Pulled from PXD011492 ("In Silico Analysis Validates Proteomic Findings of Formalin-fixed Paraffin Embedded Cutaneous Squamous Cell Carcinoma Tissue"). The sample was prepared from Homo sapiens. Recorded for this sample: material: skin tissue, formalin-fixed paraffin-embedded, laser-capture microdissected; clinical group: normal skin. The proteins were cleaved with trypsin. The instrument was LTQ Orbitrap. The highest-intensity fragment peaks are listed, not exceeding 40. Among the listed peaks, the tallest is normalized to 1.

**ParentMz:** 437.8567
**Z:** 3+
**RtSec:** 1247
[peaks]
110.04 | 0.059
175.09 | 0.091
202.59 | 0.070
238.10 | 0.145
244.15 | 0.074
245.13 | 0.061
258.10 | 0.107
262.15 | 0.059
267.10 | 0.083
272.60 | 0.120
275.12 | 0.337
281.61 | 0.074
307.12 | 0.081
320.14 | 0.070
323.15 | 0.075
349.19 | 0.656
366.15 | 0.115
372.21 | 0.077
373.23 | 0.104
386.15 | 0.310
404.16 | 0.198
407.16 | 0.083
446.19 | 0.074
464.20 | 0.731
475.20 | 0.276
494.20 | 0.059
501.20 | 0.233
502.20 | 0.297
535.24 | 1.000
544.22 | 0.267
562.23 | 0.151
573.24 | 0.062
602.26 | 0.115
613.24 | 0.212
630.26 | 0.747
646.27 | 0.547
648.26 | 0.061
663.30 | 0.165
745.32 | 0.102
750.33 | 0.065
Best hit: HHEASSQADSSR (0.99)
Mods: none; Monoisotopic mass: 1310.5600 Da; Bond coverage: 8 of 11; Protein match: Filaggrin (FLG, P20930); Position in protein: 588-599; Protein's organism: Homo sapiens; Stretches of unproven order: H1-E3, S11-R12
Peak identities: y2 at 262.15; y3 at 349.19; y3++ at 175.09; y4 at 464.20; y5 at 535.24; y6 at 663.30; y7 at 750.33; b3 at 404.16; b4 at 475.20; b5 at 562.23; y4-H2O at 446.19; y6-NH3 at 646.27; y6-H2O++ at 323.15; b3-H2O at 386.15; b5-H2O at 544.22